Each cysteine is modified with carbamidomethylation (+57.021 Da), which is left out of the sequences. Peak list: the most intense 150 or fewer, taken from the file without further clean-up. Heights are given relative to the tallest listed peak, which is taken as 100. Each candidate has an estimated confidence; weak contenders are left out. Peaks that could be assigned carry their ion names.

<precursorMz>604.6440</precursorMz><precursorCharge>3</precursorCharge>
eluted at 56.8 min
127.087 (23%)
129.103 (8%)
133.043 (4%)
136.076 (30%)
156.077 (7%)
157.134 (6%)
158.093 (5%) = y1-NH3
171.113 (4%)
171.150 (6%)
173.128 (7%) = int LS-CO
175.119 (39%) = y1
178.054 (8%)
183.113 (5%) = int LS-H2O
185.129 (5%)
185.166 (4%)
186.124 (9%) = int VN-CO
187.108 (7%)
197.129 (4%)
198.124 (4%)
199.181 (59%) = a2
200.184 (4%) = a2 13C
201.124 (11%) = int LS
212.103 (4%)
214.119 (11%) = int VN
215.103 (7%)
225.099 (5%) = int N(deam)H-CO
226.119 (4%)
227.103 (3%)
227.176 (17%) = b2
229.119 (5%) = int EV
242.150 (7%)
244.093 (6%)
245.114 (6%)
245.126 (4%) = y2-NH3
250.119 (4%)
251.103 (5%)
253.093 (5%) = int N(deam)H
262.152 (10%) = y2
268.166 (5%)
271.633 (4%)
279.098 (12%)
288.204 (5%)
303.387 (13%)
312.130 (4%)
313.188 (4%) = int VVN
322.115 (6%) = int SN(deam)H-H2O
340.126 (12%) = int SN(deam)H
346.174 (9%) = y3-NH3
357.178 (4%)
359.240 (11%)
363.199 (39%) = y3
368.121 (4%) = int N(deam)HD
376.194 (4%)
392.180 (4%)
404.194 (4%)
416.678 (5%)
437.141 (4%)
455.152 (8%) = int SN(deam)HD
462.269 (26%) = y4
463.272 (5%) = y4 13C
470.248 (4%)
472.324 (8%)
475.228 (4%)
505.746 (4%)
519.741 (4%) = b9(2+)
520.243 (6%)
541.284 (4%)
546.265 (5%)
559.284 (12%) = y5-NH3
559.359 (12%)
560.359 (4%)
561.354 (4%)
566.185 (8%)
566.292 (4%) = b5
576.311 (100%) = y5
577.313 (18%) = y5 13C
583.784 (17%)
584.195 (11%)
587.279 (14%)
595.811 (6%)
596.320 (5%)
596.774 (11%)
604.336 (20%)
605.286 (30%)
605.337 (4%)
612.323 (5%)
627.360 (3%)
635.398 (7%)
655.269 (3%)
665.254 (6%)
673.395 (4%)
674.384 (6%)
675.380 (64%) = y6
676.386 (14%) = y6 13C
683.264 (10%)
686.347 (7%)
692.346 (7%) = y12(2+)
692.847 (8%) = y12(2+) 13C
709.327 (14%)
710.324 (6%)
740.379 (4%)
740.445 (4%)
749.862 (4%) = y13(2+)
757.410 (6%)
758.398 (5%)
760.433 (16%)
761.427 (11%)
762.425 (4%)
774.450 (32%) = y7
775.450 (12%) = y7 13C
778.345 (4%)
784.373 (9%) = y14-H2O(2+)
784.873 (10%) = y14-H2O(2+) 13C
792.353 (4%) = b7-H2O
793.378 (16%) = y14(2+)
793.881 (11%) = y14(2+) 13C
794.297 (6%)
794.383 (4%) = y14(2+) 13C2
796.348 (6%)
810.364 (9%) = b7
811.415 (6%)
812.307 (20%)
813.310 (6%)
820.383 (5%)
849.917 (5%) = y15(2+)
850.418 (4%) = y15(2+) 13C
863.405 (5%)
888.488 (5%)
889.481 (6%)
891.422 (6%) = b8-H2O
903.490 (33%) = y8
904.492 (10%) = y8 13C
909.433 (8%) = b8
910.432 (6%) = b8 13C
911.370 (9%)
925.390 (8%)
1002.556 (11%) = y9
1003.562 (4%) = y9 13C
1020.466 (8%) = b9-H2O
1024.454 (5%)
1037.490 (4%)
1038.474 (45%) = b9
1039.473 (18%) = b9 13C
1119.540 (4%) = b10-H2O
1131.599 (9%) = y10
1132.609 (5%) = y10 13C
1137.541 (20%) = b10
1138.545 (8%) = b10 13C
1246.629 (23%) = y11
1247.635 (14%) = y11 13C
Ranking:
1. LLSN(deam)HDEVEVVNVTSR, probability 0.95
Modified residues: deamidation on N4
Calculated mass: 1810.9061 Da
Precursor error: +2.2 ppm
Matched intensity: 58%
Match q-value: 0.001
Residues the ladder does not order: none

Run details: The sample originates from Methanococcus maripaludis. Cell pellets lysed in urea/thiourea, reduced with DTT, alkylated with iodoacetamide, trypsin digested, ZipTip C18 desalted; nanoLC on Acclaim PepMap C18 with label-free DDA on a Q Exactive HF via NanoMate. Conditions of this sample: strain: JJ (DSM 2067); genome: CP026606; material: cells; medium: McSe medium. The proteins underwent trypsin digestion. Fragment ions were generated by HCD.